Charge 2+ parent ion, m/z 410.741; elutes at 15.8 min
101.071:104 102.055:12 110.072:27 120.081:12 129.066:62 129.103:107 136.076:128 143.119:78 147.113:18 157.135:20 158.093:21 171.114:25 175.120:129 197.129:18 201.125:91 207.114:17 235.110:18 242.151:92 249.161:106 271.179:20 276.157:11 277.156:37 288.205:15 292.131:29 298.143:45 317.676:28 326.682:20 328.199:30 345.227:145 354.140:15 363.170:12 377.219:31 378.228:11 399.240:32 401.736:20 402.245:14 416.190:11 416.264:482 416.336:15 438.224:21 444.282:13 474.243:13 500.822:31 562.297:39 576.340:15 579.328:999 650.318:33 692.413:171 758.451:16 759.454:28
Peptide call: GAIYAGIR
Confidence in the match: 99%
Modifications: none | Theoretical neutral mass: 819.4603 Da | Backbone bonds with an ion: 6 of 7 | Source protein: 2Fe-2S ferredoxin-type iron-sulfur binding domain protein (DEACI_1302, A0A8S0WPD4) | Position in protein: 521-528 | Measured neutral mass: 819.467 Da | Order not fixed by the main ion series: G1-A2
Peak identities:
m/z 579.328: y5
m/z 416.264: y4
m/z 692.413: y6
m/z 345.227: y3
m/z 175.120: y1
m/z 136.076: immonium Y
m/z 249.161: int(IY-CO)
m/z 101.071: a2
m/z 242.151: b3
m/z 143.119: int(GI-CO)
m/z 129.066: b2
m/z 562.297: y5-NH3
m/z 277.156: int(IY)
m/z 399.240: y4-NH3
m/z 328.199: y3-NH3
m/z 292.131: int(YAG)
m/z 171.114: int(GI)
m/z 158.093: y1-NH3
m/z 271.179: y2-NH3
m/z 401.736: precursor-H2O++
m/z 235.110: int(YA)
m/z 207.114: int(YA-CO)
m/z 288.205: y2

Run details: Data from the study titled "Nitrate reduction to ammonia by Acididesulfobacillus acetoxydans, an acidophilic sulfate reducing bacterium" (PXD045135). Species: Acididesulfobacillus acetoxydans. Proteins were digested with trypsin. Fragmentation by HCD; spectra measured on Orbitrap Exploris 480.